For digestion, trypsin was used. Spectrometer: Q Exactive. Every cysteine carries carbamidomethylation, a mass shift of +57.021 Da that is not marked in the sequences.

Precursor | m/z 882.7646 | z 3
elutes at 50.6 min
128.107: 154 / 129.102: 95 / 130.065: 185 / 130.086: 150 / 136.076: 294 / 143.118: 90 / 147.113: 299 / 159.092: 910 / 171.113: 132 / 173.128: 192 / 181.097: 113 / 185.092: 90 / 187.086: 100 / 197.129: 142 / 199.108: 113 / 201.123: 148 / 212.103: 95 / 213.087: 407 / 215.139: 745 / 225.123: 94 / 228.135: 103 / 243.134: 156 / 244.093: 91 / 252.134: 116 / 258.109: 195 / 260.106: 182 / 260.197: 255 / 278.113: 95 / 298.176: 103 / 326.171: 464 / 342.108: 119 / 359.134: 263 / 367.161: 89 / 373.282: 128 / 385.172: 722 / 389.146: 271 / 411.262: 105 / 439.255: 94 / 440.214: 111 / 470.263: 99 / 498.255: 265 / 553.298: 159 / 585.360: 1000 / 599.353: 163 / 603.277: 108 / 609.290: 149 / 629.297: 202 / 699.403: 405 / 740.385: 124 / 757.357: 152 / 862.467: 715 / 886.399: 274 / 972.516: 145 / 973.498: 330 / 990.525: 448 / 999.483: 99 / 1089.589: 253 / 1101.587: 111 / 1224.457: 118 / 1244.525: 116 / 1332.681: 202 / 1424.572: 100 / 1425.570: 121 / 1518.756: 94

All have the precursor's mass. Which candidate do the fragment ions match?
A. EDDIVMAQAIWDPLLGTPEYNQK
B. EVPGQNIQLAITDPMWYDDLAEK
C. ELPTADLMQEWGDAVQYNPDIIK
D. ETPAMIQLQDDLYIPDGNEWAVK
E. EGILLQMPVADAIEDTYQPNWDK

Answer C: ELPTADLMQEWGDAVQYNPDIIK.

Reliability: 99%
Fragment matches: y1-H2O (129.102); y1-NH3 (130.086); immonium Y (136.076); int AV-CO (143.118); y1 (147.113); immonium W (159.092); int AV (171.113); int PT-H2O (181.097); int PD-CO (185.092); int PT (199.108); int NP (212.103); int PD (213.087); a2 (215.139); b2-H2O (225.123); int VQ (228.135); b2 (243.134); int GDA (244.093); int QE (258.109); int MQ (260.106); y2 (260.197); int YN (278.113); int PDI (326.171); int WGD (359.134); y3 (373.282); int PTAD (385.172); int MQE (389.146); int PDII (439.255); int NPDI (440.214); int PTADL (498.255); y5 (585.360); b6-H2O (609.290); int PTADLM (629.297); y6 (699.403); b7 (740.385); y7 (862.467); y8-H2O (972.516); y8-NH3 (973.498); y8 (990.525); b9 (999.483); y9 (1089.589); y12 (1332.681); y13 (1518.756)